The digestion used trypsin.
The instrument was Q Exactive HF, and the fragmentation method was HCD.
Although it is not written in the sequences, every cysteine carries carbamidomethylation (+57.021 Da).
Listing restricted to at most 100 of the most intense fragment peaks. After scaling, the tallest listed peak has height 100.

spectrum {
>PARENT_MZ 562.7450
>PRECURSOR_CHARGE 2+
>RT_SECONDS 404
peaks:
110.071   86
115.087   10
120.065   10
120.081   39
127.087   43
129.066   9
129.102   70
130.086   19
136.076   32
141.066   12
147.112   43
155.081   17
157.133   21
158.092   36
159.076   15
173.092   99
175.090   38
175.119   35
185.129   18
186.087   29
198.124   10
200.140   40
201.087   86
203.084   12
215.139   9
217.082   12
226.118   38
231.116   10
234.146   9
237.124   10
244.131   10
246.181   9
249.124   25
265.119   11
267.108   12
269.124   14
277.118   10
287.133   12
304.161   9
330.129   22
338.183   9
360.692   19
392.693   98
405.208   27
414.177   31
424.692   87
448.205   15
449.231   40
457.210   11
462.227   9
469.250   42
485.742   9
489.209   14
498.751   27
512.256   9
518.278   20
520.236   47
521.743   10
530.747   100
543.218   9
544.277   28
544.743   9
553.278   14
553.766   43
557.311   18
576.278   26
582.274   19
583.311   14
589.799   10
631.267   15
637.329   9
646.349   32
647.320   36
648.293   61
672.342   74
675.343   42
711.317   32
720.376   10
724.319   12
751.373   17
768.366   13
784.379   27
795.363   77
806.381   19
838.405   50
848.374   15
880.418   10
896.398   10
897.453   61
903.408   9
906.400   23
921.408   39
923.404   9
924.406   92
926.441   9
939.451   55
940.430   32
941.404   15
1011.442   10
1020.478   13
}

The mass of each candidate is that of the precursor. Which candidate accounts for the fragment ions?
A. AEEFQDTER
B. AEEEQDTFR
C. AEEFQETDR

Candidate A: AEEFQDTER. Matched b and y fragment ions: 9 for A, 5 for B and 7 for C.

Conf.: 0.99
Identified fragments:
* 120.08 = immonium F
* 158.09 = y1-17
* 173.09 = a2
* 175.12 = y1
* 201.09 = b2
* 287.13 = y2-17
* 304.16 = y2
* 330.13 = b3
* 405.21 = y3
* 520.24 = y4
* 631.27 = y5-17
* 648.29 = y5
* 795.36 = y6
* 906.40 = y7-18
* 924.41 = y7
Probable second peptide in the scan: FEHELM[+15.9949]M[+15.9949]R, 2+, precursor 562.75. Ions: b2 277.12, b3 414.18, b4 543.22, y4 582.27, y5 711.32, y6 848.37